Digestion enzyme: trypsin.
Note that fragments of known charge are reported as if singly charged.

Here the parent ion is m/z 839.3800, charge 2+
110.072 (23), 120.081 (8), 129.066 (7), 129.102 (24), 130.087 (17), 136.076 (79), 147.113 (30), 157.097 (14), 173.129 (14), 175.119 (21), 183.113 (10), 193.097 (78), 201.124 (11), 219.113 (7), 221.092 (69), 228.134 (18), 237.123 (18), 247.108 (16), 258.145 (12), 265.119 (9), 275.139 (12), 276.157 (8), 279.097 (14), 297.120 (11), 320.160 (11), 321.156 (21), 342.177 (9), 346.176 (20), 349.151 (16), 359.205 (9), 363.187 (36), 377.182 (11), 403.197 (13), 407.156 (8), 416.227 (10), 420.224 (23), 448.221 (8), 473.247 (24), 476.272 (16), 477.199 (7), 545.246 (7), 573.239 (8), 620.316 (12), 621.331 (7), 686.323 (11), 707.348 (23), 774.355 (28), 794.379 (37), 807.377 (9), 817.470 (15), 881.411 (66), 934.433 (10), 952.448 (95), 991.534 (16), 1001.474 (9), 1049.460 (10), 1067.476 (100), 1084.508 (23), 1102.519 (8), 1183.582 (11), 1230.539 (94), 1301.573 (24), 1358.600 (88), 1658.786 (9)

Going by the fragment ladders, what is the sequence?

The precursor appears at m/z 839.3800 with charge 2+; its neutral mass is 1676.745 Da.

y series, read from the C-terminus, beginning at water plus a proton (19.018):
y1 175.119: +156.101 = R
y3 359.205: +184.086 = a gap (could be P + S, in either order)
y4 416.227: +57.022 = G
y5 473.247: +57.020 = G
y6 620.316: +147.069 = F
y7 707.348: +87.032 = S
y8 794.379: +87.031 = S
y9 881.411: +87.032 = S
y10 952.448: +71.037 = A
y11 1067.476: +115.028 = D
y12 1230.539: +163.063 = Y
y13 1301.573: +71.034 = A
y14 1358.600: +57.027 = G
Delta (MH+ - last y): 319.15 = a gap (could be R + Y, in either order)

b ions: N-terminus first, starting mass one proton (1.007):
b2 221.092: +220.085 = a gap (could be G + Y, in either order)
b3 320.160: +99.068 = V
b4 377.182: +57.022 = G
b5 448.221: +71.039 = A

Together the steps give (220.085 Da)VGAYDASSSFGG(184.086 Da)R, with each open stretch written as its mass.

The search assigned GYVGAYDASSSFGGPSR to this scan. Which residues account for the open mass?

Gap 220.085 -> GY (220.085)
Gap 184.086 -> PS (184.085)
Peptide mass: 1676.743 Da (calculated).

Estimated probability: 0.99
Fragment ions:
imm F	120.081
internal GA	129.066
internal VG-CO	129.102
imm Y	136.076
internal VG	157.097
y1	175.119
a2	193.097
b2	221.092
internal VGA	228.134
internal YD	279.097
b3	320.160
y3-NH3	342.177
internal SFGG	349.151
y3	359.205
b4	377.182
internal GAYD	407.156
y4	416.227
a5	420.224
b5	448.221
y5	473.247
y6	620.316
y7	707.348
y8	794.379
y9	881.411
y10-H2O	934.433
y10	952.448
y11-H2O	1049.460
y11	1067.476
y12	1230.539
y13	1301.573
y14	1358.600